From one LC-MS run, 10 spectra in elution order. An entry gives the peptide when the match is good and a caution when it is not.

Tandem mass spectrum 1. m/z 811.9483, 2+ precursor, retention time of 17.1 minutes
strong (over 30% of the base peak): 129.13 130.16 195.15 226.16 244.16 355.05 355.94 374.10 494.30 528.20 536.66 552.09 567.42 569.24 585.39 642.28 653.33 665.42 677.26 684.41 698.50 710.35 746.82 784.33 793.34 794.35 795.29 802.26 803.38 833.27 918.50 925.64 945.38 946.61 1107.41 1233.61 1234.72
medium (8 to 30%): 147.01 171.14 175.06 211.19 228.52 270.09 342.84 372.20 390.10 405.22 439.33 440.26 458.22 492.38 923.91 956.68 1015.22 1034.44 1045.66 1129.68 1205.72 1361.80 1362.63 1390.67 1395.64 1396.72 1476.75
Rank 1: ARHEILLISAEQDK
Match probability: 0.99
Close rivals: none found
Mass error: +2.0 ppm | Matched intensity: 24% | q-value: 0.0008
Interpreted peaks: 147.01 is y1, 390.10 is y3, 677.26 is y6, 1129.68 is y10, 1395.64 is y12, 698.50 is y12(2+), 494.30 is b4, 833.27 is b7, 946.61 is b8, 1233.61 is b11, 1361.80 is b12, 1476.75 is b13, 129.13 is y1-H2O, 372.20 is y3-H2O, 211.19 is b2-NH3, 1205.72 is a11, 1234.72 is b11 iso1, 1362.63 is b12 iso1

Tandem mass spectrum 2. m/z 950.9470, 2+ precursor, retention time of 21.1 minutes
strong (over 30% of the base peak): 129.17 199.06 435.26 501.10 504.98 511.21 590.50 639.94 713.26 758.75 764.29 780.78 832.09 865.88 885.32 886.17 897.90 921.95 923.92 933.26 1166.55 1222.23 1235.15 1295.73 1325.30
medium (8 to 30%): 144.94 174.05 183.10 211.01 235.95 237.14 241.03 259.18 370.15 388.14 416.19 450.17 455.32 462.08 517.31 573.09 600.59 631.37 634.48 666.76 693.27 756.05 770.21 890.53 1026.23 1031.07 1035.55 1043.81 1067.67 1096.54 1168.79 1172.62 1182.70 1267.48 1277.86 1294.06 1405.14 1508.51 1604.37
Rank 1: VVVHKETELMEEEEEA
Match probability: 0.60
Close rivals: none found
Interpreted peaks: 199.06 is b2, 435.26 is b4, 1035.55 is b9, 1166.55 is b10, 1295.73 is b11

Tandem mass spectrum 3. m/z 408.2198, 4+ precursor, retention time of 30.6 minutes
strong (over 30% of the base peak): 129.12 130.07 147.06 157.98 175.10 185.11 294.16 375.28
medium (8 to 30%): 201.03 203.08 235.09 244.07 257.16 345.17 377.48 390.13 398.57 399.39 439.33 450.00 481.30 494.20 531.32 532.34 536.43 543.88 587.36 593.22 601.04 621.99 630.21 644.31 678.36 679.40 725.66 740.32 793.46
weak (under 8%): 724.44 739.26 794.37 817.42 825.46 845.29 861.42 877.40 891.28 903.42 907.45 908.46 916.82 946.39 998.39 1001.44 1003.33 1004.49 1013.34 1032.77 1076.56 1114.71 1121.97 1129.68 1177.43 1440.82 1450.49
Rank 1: no reliable match

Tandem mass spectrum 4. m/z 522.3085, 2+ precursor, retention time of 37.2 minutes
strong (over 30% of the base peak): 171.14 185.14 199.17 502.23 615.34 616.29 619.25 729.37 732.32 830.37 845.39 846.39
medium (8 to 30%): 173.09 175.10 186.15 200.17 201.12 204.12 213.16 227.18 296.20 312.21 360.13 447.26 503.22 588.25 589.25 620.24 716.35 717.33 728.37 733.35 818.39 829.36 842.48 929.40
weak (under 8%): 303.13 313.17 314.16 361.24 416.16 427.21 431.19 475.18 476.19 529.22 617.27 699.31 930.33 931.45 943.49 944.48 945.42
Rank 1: VVLIGDSGVGK
Match probability: 0.99
Close rivals: none found
Mass error: +0.2 ppm | Matched intensity: 41% | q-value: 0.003
Interpreted peaks: 204.12 is y2, 303.13 is y3, 360.13 is y4, 447.26 is y5, 619.25 is y7, 732.32 is y8, 845.39 is y9, 199.17 is b2, 312.21 is b3, 171.14 is a2, 620.24 is y7 iso1, 733.35 is y8 iso1, 846.39 is y9 iso1

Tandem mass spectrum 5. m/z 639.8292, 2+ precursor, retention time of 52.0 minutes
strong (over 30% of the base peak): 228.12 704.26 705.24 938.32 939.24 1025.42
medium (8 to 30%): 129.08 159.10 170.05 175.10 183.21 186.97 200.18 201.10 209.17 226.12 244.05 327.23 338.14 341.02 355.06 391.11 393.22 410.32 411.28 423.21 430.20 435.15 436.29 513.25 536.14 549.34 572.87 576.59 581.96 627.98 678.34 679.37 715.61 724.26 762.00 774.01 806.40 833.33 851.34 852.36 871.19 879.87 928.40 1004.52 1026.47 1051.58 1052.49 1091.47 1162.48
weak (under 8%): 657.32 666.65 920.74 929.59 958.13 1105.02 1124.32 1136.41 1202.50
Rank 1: LNISFPATGCQK
Match probability: 0.98
Close rivals: none found
Mass error: +0.0 ppm | Matched intensity: 36% | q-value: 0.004
Interpreted peaks: 435.15 is y4, 536.14 is y5, 704.26 is y7, 851.34 is y8, 938.32 is y9, 1051.58 is y10, 228.12 is b2, 341.02 is b3, 1004.52 is b10, 129.08 is y1-H2O, 833.33 is y8-H2O, 200.18 is a2, 705.24 is y7 iso1

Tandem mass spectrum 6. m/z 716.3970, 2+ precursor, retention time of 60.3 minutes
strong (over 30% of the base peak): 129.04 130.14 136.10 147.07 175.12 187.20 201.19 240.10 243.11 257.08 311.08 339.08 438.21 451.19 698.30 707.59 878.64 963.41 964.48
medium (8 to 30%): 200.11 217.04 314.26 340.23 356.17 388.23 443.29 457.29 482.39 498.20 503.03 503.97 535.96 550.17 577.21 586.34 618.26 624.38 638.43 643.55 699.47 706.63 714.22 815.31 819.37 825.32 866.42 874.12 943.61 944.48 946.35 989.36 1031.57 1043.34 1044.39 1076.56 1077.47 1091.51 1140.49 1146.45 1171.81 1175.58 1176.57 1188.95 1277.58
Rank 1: QQVLPLDSIYQK
Match probability: 0.95
Close rivals: none found
Mass error: +1.8 ppm | Matched intensity: 44% | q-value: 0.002 | Protein match: Structural maintenance of chromosomes flexible hinge domain-containing protein 1 (smchd1.L, A0A1L8FYP6)
Interpreted peaks: 147.07 is y1, 438.21 is y3, 638.43 is y5, 866.42 is y7, 963.41 is y8, 482.39 is y8(2+), 1076.56 is y9, 1175.58 is y10, 257.08 is b2, 356.17 is b3, 129.04 is y1-H2O, 946.35 is y8-NH3, 240.10 is b2-NH3, 339.08 is b3-NH3, 451.19 is b4-H2O, 1140.49 is b10-NH3, 707.59 is p-H2O(2+), 136.10 is imm. Y, 964.48 is y8 iso1, 1077.47 is y9 iso1

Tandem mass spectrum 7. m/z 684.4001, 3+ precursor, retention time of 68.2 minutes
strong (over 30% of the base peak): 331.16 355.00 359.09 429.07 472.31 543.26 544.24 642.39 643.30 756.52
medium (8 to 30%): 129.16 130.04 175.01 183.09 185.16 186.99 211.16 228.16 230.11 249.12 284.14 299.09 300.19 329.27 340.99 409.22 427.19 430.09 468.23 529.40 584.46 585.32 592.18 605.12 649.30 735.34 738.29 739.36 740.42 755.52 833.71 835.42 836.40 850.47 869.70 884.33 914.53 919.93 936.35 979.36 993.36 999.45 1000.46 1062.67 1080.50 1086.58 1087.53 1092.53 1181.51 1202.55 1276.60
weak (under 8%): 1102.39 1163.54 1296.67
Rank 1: KGKLPIVNDSDELVAIIAR
Match probability: 0.99
Close rivals: none found
Mass error: -0.1 ppm | Matched intensity: 38% | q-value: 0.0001
Interpreted peaks: 175.01 is y1, 359.09 is y3, 472.31 is y4, 543.26 is y5, 642.39 is y6, 755.52 is y7, 884.33 is y8, 999.45 is y9, 1086.58 is y10, 869.70 is y16(2+), 427.19 is b4, 850.47 is b8, 584.46 is b11(2+), 1296.67 is b12, 228.16 is y2-H2O, 409.22 is b4-H2O, 649.30 is b12(2+) or y12-H2O(2+), 544.24 is y5 iso1, 1000.46 is y9 iso1, 1087.53 is y10 iso1

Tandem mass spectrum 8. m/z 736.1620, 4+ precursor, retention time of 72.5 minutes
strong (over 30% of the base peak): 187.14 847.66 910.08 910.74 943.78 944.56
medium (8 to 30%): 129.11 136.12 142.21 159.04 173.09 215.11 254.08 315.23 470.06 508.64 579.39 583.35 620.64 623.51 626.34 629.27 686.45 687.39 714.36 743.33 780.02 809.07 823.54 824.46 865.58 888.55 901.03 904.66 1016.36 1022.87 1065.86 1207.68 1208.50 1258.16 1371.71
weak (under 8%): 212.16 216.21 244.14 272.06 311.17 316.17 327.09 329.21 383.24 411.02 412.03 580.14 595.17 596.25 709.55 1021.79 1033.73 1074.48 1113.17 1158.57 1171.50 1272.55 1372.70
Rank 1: ITGMAFRVPTPNVSVVDLTCRLQKPAK
Match probability: 0.90
Close rivals: none found
Mass error: +5.0 ppm | Matched intensity: 39% | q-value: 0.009
Interpreted peaks: 315.23 is y3, 579.39 is y10(2+), 1272.55 is y11, 1371.71 is y12, 686.45 is y12(2+), 623.51 is y17(3+), 1033.73 is y19(2+), 910.08 is y25(3+), 215.11 is b2, 272.06 is b3, 1171.50 is b11, 129.11 is y1-H2O, 254.08 is b3-H2O, 187.14 is a2, 244.14 is a3, 823.54 is y7-NH3 or y22(3+), 943.78 is y8 or y26(3+), 1372.70 is y12 iso1

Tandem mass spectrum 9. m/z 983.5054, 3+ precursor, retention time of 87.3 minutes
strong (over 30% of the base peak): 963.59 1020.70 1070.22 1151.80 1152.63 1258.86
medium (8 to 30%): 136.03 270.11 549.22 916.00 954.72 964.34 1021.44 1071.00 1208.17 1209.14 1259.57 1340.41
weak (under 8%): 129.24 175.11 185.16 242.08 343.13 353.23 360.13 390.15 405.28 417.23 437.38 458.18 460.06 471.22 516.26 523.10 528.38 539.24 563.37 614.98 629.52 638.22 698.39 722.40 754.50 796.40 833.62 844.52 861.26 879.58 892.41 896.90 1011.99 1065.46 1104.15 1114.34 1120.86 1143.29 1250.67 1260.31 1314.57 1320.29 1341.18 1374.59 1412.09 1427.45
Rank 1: VGLYTIYVNPANTYQFAVGGRDQFVR
Match probability: 0.99
Close rivals: none found
Mass error: -1.3 ppm | Matched intensity: 52% | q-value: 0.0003
Interpreted peaks: 175.11 is y1, 549.22 is y4, 879.58 is y15(2+), 963.59 is y17(2+), 1020.70 is y18(2+), 1070.22 is y19(2+), 1151.80 is y20(2+), 1208.17 is y21(2+), 1258.86 is y22(2+), 1340.41 is y23(2+), 270.11 is b3, 954.72 is y17-H2O(2+), 516.26 is b5-H2O, 242.08 is a3, 136.03 is imm. Y

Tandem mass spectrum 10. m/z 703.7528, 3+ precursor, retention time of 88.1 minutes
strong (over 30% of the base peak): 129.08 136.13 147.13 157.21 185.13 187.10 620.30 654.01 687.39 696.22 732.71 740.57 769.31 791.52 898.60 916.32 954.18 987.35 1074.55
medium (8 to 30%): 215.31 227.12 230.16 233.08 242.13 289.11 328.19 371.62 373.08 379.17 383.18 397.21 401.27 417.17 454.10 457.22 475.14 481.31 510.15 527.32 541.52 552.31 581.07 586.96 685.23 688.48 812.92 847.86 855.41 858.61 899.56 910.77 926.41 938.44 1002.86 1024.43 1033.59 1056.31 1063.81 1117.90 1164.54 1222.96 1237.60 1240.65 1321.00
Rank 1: ALETLTGALFQRPPLIAAVK
Match probability: 0.90
Close rivals: none found
Mass error: +0.4 ppm | Matched intensity: 27% | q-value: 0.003
Interpreted peaks: 147.13 is y1, 620.30 is y11(2+), 791.52 is y15(2+), 847.86 is y16(2+), 898.60 is y17(2+), 185.13 is b2, 129.08 is y1-H2O, 397.21 is b4-H2O, 157.21 is a2

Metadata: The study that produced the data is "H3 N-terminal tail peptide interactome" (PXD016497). The sample originates from Xenopus laevis. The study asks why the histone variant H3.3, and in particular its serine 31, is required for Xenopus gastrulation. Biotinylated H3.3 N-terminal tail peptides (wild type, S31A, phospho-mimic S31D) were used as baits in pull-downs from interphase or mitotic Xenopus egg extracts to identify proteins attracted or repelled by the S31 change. Recorded for this sample: material: egg extract; extract: biotinylated H3.3 N-terminal tail peptide pull-down, streptavidin beads. The protein sample was treated with trypsin for digestion. Spectra were recorded on Orbitrap Fusion using HCD fragmentation. Fragment tolerance: 0.5 m/z.